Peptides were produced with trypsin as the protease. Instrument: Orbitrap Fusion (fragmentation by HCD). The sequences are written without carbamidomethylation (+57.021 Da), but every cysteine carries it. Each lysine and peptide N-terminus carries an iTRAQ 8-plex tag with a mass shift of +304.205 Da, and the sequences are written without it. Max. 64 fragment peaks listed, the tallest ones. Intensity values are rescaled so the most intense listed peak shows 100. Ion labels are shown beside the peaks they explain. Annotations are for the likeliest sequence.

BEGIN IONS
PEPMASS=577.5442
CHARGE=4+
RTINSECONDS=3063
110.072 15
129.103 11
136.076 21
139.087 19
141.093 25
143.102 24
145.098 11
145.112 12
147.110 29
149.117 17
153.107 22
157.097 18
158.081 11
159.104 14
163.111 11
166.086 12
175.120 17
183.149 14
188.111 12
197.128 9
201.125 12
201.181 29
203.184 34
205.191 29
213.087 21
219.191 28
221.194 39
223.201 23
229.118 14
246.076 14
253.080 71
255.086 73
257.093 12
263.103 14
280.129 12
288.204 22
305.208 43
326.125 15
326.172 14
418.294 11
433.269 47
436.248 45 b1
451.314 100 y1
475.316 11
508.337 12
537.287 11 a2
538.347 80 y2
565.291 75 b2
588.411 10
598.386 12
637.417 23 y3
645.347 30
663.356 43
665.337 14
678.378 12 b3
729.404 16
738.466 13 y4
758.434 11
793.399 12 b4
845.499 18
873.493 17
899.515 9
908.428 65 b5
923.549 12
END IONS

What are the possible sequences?
MEIDDLASNM[Oxidation]ETVSK, probability 99%

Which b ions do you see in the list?
b1, b2, b3, b4 and b5.

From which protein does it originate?
Myosin-2 (MYH2, Q9TV63), residues 1230 to 1244; the same sequence is also encoded elsewhere (other genes: 16).